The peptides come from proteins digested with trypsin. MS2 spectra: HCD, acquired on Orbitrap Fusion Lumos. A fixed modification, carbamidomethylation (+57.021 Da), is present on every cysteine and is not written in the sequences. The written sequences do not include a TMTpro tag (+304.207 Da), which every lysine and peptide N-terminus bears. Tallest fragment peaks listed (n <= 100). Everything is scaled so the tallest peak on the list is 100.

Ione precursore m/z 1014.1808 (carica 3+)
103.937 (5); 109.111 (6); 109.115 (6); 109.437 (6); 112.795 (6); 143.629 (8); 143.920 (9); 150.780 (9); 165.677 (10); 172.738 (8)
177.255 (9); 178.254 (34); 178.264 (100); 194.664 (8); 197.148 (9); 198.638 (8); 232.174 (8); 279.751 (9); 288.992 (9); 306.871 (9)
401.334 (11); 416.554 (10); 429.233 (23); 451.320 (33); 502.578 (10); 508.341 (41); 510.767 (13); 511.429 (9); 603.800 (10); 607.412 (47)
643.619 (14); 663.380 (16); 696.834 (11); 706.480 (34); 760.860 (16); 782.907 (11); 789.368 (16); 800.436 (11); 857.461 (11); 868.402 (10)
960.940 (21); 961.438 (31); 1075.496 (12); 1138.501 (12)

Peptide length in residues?
It contains 24 residues.

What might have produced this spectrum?
GPFGHGYGEGAGEGIDDVEWVVGK, high

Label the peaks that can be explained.
b6++: 429.233
y1: 451.320
y2: 508.341
b7++: 510.767
b9++: 603.800
y3: 607.412
b4: 663.380
y4: 706.480
b13++: 760.860
b14++: 789.368
b5: 800.436
b6: 857.461
b17++: 960.940
b17++ isotope: 961.438

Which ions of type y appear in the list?
y1, y2, y3 and y4.